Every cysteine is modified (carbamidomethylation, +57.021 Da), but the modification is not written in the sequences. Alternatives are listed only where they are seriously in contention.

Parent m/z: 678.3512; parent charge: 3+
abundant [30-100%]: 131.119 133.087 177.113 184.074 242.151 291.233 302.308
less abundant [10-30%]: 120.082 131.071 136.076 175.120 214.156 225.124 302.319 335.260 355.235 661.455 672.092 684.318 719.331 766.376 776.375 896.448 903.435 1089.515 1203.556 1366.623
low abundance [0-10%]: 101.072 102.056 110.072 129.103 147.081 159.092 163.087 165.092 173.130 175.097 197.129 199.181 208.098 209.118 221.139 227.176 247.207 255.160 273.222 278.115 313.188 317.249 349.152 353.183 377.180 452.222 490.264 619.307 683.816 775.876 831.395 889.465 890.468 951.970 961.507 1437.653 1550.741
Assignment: LQLQLAYNWHFELSDR, probability 0.99
Monoisotopic mass: 2032.0167 Da; Share of listed intensity explained: 48%; Cleavages seen: 13 of 15; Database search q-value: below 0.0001; Protein match: Major vault protein (MVP, Q3SYU9); Residues: 537-552; Organism: Bos taurus; Precursor neutral mass: 2032.032 Da
Interpreted peaks: 101.072 (immonium Q), 102.056 (immonium E), 110.072 (immonium H), 120.082 (immonium F), 136.076 (immonium Y), 159.092 (immonium W), 175.120 (y1), 214.156 (a2), 225.124 (b2-NH3), 242.151 (b2), 278.115 (YN internal), 313.188 (QLA internal), 349.152 (AYN internal), 355.235 (b3), 377.180 (y3), 452.222 (y7++), 490.264 (y4), 619.307 (y5), 683.816 (y10++), 719.331 (y11++), 766.376 (y6), 775.876 (y12++), 776.375 (y12++ isotope), 831.395 (y13-NH3++), 896.448 (y14++), 903.435 (y7), 951.970 (y15-NH3++), 1089.515 (y8), 1203.556 (y9), 1366.623 (y10), 1437.653 (y11), 1550.741 (y12)

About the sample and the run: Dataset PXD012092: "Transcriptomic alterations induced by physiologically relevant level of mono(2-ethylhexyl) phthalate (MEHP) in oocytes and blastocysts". Species: Bos taurus. Sample conditions: material: in vitro matured oocytes (pool of 200). Protein digestion was performed with trypsin. The data come from Q Exactive.